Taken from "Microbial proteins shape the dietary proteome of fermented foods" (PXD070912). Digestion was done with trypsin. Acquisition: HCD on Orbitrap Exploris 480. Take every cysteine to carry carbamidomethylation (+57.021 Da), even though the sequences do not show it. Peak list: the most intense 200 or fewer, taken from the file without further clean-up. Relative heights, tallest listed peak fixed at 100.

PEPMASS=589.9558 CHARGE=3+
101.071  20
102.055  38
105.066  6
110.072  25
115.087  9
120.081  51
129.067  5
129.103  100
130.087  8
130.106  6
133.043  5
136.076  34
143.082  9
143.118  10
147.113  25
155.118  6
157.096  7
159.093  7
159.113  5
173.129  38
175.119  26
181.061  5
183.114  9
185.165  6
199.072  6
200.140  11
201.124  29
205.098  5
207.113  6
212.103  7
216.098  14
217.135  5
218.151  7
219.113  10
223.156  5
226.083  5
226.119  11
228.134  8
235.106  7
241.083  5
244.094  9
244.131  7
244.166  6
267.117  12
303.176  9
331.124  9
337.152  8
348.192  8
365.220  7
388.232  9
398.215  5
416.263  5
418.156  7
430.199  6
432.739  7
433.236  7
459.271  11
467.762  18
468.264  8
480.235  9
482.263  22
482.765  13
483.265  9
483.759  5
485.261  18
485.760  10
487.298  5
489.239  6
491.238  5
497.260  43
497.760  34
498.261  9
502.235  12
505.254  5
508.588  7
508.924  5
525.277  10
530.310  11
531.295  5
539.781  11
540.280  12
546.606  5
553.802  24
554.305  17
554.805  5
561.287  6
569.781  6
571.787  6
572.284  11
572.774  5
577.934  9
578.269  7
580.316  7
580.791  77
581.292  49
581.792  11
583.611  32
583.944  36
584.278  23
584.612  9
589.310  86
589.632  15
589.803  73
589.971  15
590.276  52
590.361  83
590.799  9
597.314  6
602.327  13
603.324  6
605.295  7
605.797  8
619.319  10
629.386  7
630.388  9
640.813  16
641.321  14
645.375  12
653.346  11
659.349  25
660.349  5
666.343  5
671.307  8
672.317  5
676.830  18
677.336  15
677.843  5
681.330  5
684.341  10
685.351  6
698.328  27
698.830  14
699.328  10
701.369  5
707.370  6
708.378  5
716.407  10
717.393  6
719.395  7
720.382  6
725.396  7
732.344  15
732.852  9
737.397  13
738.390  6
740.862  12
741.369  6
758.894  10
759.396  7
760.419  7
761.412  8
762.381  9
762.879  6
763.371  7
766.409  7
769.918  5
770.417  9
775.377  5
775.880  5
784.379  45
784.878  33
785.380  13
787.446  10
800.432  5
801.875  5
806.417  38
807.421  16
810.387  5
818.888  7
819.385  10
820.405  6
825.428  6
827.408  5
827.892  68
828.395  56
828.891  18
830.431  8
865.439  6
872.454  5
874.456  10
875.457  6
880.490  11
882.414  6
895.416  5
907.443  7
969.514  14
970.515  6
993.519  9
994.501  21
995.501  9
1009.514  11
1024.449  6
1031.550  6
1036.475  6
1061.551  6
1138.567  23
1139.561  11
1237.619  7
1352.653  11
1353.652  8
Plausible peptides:
* ISSQDVEENICKFAK, very high, 99%
PTMs: only the fixed ones
Chemical formula: C75H122N20O27S
Error: -3.0 ppm
Explained intensity: 30%
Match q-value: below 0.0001
Residues the ladder does not order: E8-I10, C11-K12
What each peak is:
101.071 → imm. Q
102.055 → imm. E
120.081 → imm. F
129.103 → y1-H2O
130.087 → y1-NH3
130.106 → y1-H2O iso1
133.043 → imm. C(cam)
147.113 → y1
173.129 → a2
183.114 → y3^2
200.140 → y2-H2O
201.124 → b2
218.151 → y2
331.124 → internal SQD
348.192 → y3-NH3
365.220 → y3
418.156 → internal SSQD
569.781 → y9^2
619.319 → y10^2
653.346 → y5
676.830 → y11^2
677.336 → y11^2 iso1
677.843 → y11^2 iso2
732.344 → y12-NH3^2
732.852 → y12-NH3^2 iso1
740.862 → y12^2
741.369 → y12^2 iso1
775.377 → y13-H2O^2
775.880 → y13-H2O^2 iso1
784.379 → y13^2
784.878 → y13^2 iso1
785.380 → y13^2 iso2
818.888 → y14-H2O^2
819.385 → y14-NH3^2
827.892 → y14^2
828.395 → y14^2 iso1
828.891 → y14^2 iso2
1009.514 → y8
1138.567 → y9
1139.561 → y9 iso1
1237.619 → y10
1352.653 → y11
1353.652 → y11 iso1